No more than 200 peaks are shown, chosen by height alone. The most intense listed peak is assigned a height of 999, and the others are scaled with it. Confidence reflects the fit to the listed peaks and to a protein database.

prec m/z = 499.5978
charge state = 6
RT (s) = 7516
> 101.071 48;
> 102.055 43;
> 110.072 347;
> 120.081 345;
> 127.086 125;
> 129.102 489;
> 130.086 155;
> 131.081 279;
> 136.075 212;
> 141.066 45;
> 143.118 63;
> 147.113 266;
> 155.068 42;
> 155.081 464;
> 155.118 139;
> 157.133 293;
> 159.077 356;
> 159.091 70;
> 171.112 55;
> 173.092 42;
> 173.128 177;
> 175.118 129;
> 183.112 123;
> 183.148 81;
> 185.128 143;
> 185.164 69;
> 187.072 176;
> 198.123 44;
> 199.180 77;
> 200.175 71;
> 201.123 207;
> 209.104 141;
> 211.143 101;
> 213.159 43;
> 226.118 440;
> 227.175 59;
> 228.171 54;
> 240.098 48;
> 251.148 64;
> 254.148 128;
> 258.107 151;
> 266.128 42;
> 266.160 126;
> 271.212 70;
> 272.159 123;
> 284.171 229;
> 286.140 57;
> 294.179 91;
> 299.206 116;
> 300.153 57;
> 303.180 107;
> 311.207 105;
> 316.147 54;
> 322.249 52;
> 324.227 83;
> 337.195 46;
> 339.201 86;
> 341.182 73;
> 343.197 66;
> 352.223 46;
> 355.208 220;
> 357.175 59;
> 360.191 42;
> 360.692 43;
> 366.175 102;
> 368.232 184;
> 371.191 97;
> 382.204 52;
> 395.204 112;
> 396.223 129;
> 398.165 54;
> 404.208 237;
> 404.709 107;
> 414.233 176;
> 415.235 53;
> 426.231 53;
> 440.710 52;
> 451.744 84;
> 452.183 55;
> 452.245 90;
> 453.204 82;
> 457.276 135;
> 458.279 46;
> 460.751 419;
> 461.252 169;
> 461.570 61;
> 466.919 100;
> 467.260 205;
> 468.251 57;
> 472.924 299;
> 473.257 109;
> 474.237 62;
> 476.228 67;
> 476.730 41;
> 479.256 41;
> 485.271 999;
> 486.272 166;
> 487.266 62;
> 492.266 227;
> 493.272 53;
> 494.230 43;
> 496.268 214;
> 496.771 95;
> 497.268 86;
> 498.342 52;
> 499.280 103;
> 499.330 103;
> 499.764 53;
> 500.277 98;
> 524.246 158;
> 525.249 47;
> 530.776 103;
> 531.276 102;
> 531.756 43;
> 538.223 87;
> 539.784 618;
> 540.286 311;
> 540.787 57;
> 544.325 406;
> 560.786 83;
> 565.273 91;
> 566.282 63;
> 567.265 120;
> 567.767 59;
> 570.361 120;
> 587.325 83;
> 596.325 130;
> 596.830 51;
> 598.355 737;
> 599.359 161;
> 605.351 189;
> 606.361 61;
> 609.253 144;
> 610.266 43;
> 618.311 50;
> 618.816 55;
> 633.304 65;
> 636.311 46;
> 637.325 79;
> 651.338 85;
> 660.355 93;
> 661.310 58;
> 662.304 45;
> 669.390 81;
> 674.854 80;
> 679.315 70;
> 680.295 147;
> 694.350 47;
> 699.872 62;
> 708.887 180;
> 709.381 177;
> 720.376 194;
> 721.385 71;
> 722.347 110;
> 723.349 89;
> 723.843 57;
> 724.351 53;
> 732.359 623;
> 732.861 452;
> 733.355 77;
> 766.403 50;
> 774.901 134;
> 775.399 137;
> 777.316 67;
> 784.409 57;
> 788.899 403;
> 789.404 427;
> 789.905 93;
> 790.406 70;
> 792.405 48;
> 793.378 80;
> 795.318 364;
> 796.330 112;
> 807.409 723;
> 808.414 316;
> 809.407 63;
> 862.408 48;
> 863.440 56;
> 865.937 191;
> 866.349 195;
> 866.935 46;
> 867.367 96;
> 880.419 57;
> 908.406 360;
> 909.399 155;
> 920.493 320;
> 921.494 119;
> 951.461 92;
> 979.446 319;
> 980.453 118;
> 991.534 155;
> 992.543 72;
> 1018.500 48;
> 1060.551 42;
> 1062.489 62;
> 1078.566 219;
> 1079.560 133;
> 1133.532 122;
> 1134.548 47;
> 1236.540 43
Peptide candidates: {"KVADALAN[Deamidated]AAGHLDDLPGALSALSDLHAHK": "85%"}
Monoisotopic mass: 2991.5414 Da | Error: +0.6 ppm | Intensity explained: 67% | Bonds covered: 22 of 29 | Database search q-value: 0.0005 | Stretches of unproven order: K1-V2, N8-H12, L13-D15
Interpreted peaks: 110.072 H immonium; 127.086 int PG-CO; 129.102 y1-H2O; 130.086 y1-NH3; 131.081 int SA-CO; 141.066 int SA-H2O; 143.118 int VA-CO; 147.113 y1; 155.081 int PG; 157.133 int AL-CO; 159.077 int SA; 171.112 int VA; 173.128 int LS-CO; 183.112 int LS-H2O; 185.128 int AL; 187.072 int AD; 200.175 a2; 201.123 int LS; 209.104 int HA; 211.143 b2-NH3; 226.118 int PGA; 228.171 b2; 251.148 int HL; 254.148 int ALS-H2O; 258.107 int ADA; 266.160 y2-H2O; 271.212 a3; 272.159 int ALS; 284.171 y2; 286.140 int VAD; 299.206 b3; 300.153 int DAL; 303.180 y5^2; 316.147 int LSD; 337.195 y3-H2O; 339.201 int LPGA; 343.197 int ALSA; 355.208 y3; 357.175 int VADA; 360.191 y10^3; 360.692 y6^2; 366.175 int HLD; 371.191 int ADAL; 395.204 y7-H2O^2; 396.223 b4-H2O; 404.208 y7^2; 404.709 y7^2+i; 414.233 b4; 415.235 b4+i; 426.231 int PGALS; 451.744 y8-H2O^2; 452.245 y8-H2O^2+i; 457.276 a5; 458.279 a5+i; 460.751 y8^2; 461.252 y8^2+i; 467.260 b5-H2O; 472.924 y14^3; 473.257 y14^3+i; 485.271 b5; 486.272 b5+i; 487.266 y9-H2O^2; 492.266 y4; 493.272 y4+i; 496.268 y9^2; 496.771 y9^2+i; 497.268 int PGALSA; 530.776 y10-H2O^2; 531.276 y10-H2O^2+i; 539.784 y10^2; 540.286 y10^2+i; 540.787 y10^2+2i; 560.786 b12^2; 570.361 a6; 587.325 y11-H2O^2; 596.325 y11^2; 596.830 y11^2+i; 598.355 b6; 599.359 b6+i; 605.351 y5; 660.355 y13^2; 669.390 b7; 699.872 y14-H2O^2; 708.887 y14^2; 720.376 y6; 721.385 y6+i; 732.359 b15^2; 732.861 b15^2+i; 766.403 b8-H2O; 788.899 b16^2; 789.404 y7-H2O; 790.406 y7-H2O+i; 807.409 y7; 808.414 y7+i; 865.937 b18^2; 920.493 y8; 921.494 y8+i; 991.534 y9; 992.543 y9+i; 1060.551 y10-H2O; 1078.566 y10; 1079.560 y10+i

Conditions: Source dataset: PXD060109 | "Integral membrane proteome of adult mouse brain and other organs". Biological source: Mus musculus. Sample conditions: genotype: wild type; material: lung; extract: integral membrane fraction (carbonate-extracted); time: adult. Proteins were subjected to digestion with trypsin.